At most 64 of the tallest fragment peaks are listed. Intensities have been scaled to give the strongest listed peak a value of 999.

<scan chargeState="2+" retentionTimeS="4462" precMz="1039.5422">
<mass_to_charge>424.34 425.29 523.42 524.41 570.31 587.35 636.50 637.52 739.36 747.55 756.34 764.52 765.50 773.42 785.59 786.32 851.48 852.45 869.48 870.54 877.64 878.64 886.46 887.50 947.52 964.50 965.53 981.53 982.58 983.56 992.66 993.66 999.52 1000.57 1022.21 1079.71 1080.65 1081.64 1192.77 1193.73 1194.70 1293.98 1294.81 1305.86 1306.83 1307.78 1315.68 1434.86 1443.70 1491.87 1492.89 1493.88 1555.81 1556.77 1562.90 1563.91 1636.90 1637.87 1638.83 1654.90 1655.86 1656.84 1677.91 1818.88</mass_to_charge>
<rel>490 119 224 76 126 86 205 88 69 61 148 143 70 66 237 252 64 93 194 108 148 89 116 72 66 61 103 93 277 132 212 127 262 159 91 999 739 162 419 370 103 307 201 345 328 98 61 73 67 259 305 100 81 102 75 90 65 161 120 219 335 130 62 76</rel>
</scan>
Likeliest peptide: NATDNAGELISDLQLVYNK
Certainty: 99%
Chemical formula: C89H144N24O33; Monoisotopic mass: 2077.0328 Da; Precursor mass error: +17.8 ppm; Bonds covered: 12 of 18; Neutral mass: 2077.070 Da; Stretches of unproven order: N1-N5, Y17-K19
Peak annotations: {"y3": 424.34, "y3 isotope": 425.29, "y4": 523.42, "y4 isotope": 524.41, "b6-NH3": 570.31, "b6": 587.35, "y5": 636.50, "y5 isotope": 637.52, "y6-NH3": 747.55, "b8-NH3": 756.34, "y6": 764.52, "y6 isotope": 765.50, "b8": 773.42, "b9-NH3": 869.48, "b9-NH3 isotope": 870.54, "y7": 877.64, "y7 isotope": 878.64, "b9": 886.46, "b9 isotope": 887.50, "b10-H2O": 981.53, "b10-NH3 or y18++": 982.58, "y8": 992.66, "y8 isotope": 993.66, "b10": 999.52, "b10 isotope": 1000.57, "y9": 1079.71, "y9 isotope": 1080.65, "y10": 1192.77, "y10 isotope": 1193.73, "y11": 1305.86, "y11 isotope": 1306.83, "y12": 1434.86, "y13": 1491.87, "b15": 1555.81, "y14": 1562.90, "y14 isotope": 1563.91, "b16-H2O": 1636.90, "b16-NH3": 1637.87, "b16-NH3 isotope": 1638.83, "b16": 1654.90}

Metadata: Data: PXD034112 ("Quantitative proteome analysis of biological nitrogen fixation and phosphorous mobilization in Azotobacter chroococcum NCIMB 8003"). The digestion used trypsin. Run on Orbitrap Fusion, fragmented with CID. Fragment m/z values are accurate only to about 0.5.